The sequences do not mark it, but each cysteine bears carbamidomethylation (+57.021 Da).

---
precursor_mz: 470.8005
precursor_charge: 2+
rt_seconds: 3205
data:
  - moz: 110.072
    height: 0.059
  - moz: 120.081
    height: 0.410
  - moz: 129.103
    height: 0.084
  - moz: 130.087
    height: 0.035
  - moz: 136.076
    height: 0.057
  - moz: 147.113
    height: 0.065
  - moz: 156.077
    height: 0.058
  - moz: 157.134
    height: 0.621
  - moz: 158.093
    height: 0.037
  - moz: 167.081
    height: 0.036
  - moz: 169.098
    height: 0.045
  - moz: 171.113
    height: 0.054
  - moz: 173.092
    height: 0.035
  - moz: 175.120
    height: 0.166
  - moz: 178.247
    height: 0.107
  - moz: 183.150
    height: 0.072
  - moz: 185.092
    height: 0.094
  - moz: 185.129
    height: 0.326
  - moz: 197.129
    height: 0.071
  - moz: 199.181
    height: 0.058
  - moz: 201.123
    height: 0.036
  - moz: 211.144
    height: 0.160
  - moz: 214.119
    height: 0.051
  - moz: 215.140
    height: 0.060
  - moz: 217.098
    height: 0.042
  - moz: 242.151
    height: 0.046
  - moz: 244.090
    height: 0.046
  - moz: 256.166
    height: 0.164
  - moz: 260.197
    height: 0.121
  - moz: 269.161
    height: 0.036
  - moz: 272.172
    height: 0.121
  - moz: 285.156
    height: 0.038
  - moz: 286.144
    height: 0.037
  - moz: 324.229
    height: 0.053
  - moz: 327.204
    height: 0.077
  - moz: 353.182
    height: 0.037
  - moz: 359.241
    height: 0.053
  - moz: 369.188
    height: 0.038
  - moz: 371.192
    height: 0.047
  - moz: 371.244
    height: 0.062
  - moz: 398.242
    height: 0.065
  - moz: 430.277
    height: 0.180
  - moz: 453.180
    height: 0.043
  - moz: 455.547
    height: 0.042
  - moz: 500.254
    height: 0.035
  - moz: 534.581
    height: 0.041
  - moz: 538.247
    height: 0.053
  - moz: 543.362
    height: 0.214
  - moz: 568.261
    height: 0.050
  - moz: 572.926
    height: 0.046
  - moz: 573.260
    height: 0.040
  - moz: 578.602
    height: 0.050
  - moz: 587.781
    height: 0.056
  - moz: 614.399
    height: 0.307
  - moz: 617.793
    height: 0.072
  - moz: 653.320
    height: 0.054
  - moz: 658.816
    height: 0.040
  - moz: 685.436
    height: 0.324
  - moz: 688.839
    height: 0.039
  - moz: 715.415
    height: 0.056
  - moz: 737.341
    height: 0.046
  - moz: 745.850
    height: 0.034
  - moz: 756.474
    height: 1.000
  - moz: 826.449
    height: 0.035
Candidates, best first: {"AIAAALALAR": "strong"}
Molecular formula: C42H77N13O11; Monoisotopic mass: 939.5866 Da; Bonds covered: 7 of 9; Precursor neutral mass: 939.586 Da; Order not fixed by the main ion series: A1-I2, L8-A9
Interpreted peaks:
  756.474 y8
  157.134 a2
  185.129 b2
  685.436 y7
  614.399 y6
  543.362 y5
  430.277 y4
  175.120 y1
  256.166 b3
  327.204 b4
  398.242 b5
  359.241 y3
  214.119 internal AAA
  158.093 y1-17

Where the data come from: The sample was prepared from Moorella thermoacetica ATCC 39073. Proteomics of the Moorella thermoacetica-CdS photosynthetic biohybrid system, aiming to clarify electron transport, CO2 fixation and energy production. Conditions of this sample: strain: ATCC 39073. Proteolysis: trypsin. Precursors were fragmented using HCD; instrument: Orbitrap Fusion Lumos.